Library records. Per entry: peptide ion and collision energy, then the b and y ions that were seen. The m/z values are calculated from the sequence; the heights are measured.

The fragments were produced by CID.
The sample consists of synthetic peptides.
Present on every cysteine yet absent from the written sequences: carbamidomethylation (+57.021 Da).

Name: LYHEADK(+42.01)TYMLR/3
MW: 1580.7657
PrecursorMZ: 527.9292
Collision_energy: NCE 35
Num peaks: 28
175.12 5 y1
272.13 2 b4++
277.15 2 b2
288.20 15 y2
291.66 16 y4++
342.18 11 y5++
365.16 7 b6++
414.21 9 b3
419.24 54 y3
427.23 15 y6++
450.22 39 b7++
484.75 15 y7++
500.74 65 b8++
520.27 2 y8++
543.26 2 b4
582.31 100 y4
584.79 4 y9++
614.29 6 b5
647.79 6 b10++
653.32 8 y10++
683.35 48 y5
704.33 4 b11++
729.32 11 b6
734.85 8 y11++
853.46 3 y6
899.43 11 b7
1000.47 9 b8
1163.54 1 b9

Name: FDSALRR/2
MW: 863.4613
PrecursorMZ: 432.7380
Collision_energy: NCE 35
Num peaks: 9
175.12 7 y1
263.10 3 b2
301.69 100 y5++
350.13 1 b3
359.20 3 y6++
421.17 2 b4
444.30 1 y3
602.37 1 y5
690.36 5 b6

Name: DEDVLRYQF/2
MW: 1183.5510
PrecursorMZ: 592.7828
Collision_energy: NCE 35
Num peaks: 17
245.08 16 b2
294.14 7 y2
360.10 38 b3
413.23 1 y6++
446.21 4 b7++
457.21 26 y3
459.17 38 b4
470.75 2 y7++
510.24 100 b8++
572.26 25 b5
613.31 44 y4
726.39 69 y5
728.36 54 b6
825.46 11 y6
891.42 24 b7
940.49 21 y7
1019.48 44 b8

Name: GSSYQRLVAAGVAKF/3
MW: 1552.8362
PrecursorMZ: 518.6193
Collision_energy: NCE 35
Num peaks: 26
166.09 8 y1
294.18 3 y2
296.68 2 y6++
332.19 3 y7++
365.22 5 y3
381.73 1 y8++
396.70 3 b7++
438.27 1 y9++
446.24 16 b8++
464.29 13 y4
481.76 15 b9++
545.79 6 b11++
580.35 2 y11++
592.35 9 y6
595.32 6 b12++
630.84 6 b13++
661.88 3 y12++
663.38 25 y7
679.32 1 b6
694.89 100 b14++
705.40 9 y13++
762.45 2 y8
792.40 2 b7
891.47 3 b8
962.51 1 b9
1033.54 1 b10

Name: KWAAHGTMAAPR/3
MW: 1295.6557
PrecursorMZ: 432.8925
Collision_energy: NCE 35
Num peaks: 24
175.12 2 y1
272.17 4 y2
273.15 3 y5++
297.66 9 b5++
315.18 5 b2
323.67 1 y6++
326.17 8 b6++
343.21 20 y3
352.18 7 y7++
376.70 13 b7++
386.22 2 b3
414.25 34 y4
442.22 8 b8++
456.23 5 y9++
457.26 5 b4
477.73 8 b9++
491.75 15 y10++
513.25 4 b10++
545.29 19 y5
584.79 100 y11++
594.31 8 b5
646.33 6 y6
651.34 1 b6
703.36 14 y7

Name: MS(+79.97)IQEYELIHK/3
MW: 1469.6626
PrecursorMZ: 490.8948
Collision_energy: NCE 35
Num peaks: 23
147.11 5 y1
199.13 4 y3++
255.67 8 y4++
284.17 18 y2
299.05 8 b2
320.19 8 y5++
397.26 44 y3
401.73 70 y6++
412.13 4 b3
466.25 12 y7++
510.34 48 y4
530.28 33 y8++
540.19 6 b4
586.82 56 y9++
639.38 37 y5
662.79 18 b10++
669.23 40 b5
670.32 100 y10++
802.45 11 y6
832.29 6 b6
931.49 7 y7
961.34 7 b7
1059.55 1 y8

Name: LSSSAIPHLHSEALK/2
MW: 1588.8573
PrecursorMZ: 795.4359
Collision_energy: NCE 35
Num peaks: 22
331.23 1 y3
446.22 6 b5
516.29 4 y9++
547.31 4 y5
559.31 5 b6
572.83 1 y10++
651.86 2 y12++
656.36 2 b7
665.84 6 b13++
684.37 6 y6
695.38 6 y13++
722.38 7 b14++
738.89 3 y14++
906.50 3 b9
934.51 3 y8
1031.56 100 y9
1043.56 3 b10
1144.65 6 y10
1215.68 1 y11
1259.64 2 b12
1330.68 2 b13
1443.76 3 b14

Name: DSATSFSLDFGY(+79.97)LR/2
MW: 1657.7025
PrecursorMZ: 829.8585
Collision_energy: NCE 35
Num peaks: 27
288.20 13 y2
375.15 8 b4
462.18 6 b5
482.22 1 y7++
531.23 24 y3
588.25 55 y4
599.27 10 y9++
609.25 16 b6
642.79 5 y10++
693.31 28 y11++
696.28 14 b7
728.83 14 y12++
735.32 54 y5
772.35 9 y13++
809.37 26 b8
850.35 82 y6
924.39 22 b9
963.43 40 y7
1050.47 100 y8
1071.46 19 b10
1128.48 10 b11
1197.53 39 y9
1284.57 32 y10
1371.51 11 b12
1385.61 6 y11
1456.65 4 y12
1484.60 6 b13

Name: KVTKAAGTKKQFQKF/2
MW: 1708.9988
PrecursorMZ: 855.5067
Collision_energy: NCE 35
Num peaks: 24
294.18 2 y2
422.24 2 y3
457.31 3 b4
528.35 3 b5
569.31 3 y4
656.41 2 b7
697.37 1 y5
708.92 22 b13++
741.92 16 y13++
757.46 8 b8
772.97 100 b14++
791.46 9 y14++
825.46 12 y6
885.55 10 b9
953.56 2 y7
1013.65 9 b10
1054.60 1 y8
1111.63 9 y9
1141.71 5 b11
1182.66 11 y10
1253.70 8 y11
1288.77 6 b12
1416.83 5 b13
1482.84 1 y13

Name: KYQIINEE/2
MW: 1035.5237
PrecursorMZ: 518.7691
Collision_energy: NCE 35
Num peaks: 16
148.06 3 y1
267.16 3 b4++
277.10 22 y2
292.17 9 b2
323.70 2 b5++
380.72 4 b6++
391.15 79 y3
420.22 32 b3
445.24 32 b7++
504.23 54 y4
533.31 45 b4
617.31 28 y5
646.39 100 b5
745.37 4 y6
760.44 31 b6
889.48 34 b7

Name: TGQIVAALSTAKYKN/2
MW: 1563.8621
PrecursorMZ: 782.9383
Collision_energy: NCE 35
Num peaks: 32
261.16 6 y2
287.14 20 b3
400.22 21 b4
424.22 15 y3
498.28 2 y9++
499.29 18 b5
533.80 4 y10++
552.31 31 y4
570.32 13 b6
571.33 4 b12++
583.33 4 y11++
623.35 38 y5
639.87 8 y12++
641.36 25 b7
652.86 6 b13++
703.90 7 y13++
716.91 34 b14++
724.40 29 y6
732.41 6 y14++
754.45 39 b8
811.43 68 y7
841.48 12 b9
924.51 54 y8
942.53 4 b10
995.55 85 y9
1013.56 10 b11
1066.59 100 y10
1141.66 9 b12
1165.66 53 y11
1278.74 12 y12
1304.72 69 b13
1432.82 3 b14

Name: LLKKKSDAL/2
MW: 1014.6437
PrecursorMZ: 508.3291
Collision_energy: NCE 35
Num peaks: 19
203.14 9 y2
227.18 14 b2
242.19 5 b4++
306.23 2 b5++
355.27 6 b3
395.25 86 y7++
405.20 5 y4
407.26 36 b7++
442.78 75 b8++
451.79 100 y8++
483.37 8 b4
533.29 22 y5
611.46 8 b5
661.39 55 y6
698.49 5 b6
789.48 59 y7
813.52 14 b7
884.56 3 b8
902.57 5 y8

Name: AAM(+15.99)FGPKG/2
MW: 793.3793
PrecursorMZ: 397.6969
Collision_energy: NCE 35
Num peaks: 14
143.08 23 b2
204.13 3 y2
290.12 36 b3
301.19 26 y3
326.66 70 y6++
358.21 63 y4
360.18 42 b7++
362.18 30 y7++
437.19 21 b4
494.21 20 b5
505.28 100 y5
591.26 8 b6
652.31 98 y6
723.35 11 y7